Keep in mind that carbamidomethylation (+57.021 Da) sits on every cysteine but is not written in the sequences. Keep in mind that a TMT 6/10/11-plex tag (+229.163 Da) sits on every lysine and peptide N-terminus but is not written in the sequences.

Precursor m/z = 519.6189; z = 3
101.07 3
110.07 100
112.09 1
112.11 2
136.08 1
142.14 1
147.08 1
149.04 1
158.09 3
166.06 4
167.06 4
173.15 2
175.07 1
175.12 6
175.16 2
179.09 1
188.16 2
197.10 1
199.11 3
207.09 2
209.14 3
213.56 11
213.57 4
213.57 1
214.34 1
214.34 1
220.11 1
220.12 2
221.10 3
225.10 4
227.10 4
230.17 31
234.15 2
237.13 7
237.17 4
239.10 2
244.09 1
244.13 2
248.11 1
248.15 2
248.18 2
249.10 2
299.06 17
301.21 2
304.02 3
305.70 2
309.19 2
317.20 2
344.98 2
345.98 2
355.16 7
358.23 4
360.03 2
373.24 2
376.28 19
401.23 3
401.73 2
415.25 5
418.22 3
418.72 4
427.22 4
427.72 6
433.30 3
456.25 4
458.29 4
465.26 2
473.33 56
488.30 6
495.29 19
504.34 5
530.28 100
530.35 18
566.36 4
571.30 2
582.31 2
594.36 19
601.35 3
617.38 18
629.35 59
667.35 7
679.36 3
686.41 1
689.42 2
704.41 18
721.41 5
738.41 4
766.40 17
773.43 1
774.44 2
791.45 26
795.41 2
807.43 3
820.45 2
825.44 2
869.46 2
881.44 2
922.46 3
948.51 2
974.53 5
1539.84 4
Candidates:
1. ANDVHSSSGPK - secure, 99%
Modified residues: only the fixed ones; Molecular formula: C60[13C]8H111N17[15N]2O22; Share of listed intensity explained: 68%; Cleavages seen: 10 of 10; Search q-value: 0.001; From protein: Unconventional myosin-Vc (MYO5C, Q9NQX4); Position in protein: 1348-1358; Taxon: Homo sapiens; Measured neutral mass: 1555.835 Da; Order taken from the database: none
Ion assignments:
110.07,immonium H
147.08,int SS-CO
175.07,int SS
197.10,int HS-CO
207.09,int HS-H2O
209.14,int VH-CO
225.10,int HS
230.17,tag ion
237.13,int VH
237.17,y2(2+)
301.21,b1
309.19,y4(2+)
376.28,y1
415.25,b2
418.22,b6-H2O(2+)
427.22,b6(2+)
473.33,y2
530.28,b3
530.35,y3
601.35,a4
617.38,y4
629.35,b4
686.41,y5-H2O
704.41,y5
738.41,a5
766.40,b5
773.43,y6-H2O
791.45,y6
922.46,b7-H2O

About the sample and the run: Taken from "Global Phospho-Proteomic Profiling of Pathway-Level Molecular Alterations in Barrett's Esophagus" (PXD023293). This one is from Homo sapiens. The sample: material: esophageal biopsy; multiplexed: Barrett's esophagus, paired adjacent normal and non-Barrett's control biopsies. Proteolysis: trypsin. Note that the instrument was Q Exactive HF-X. The software merged each recognised isotope cluster into one peak at charge 1.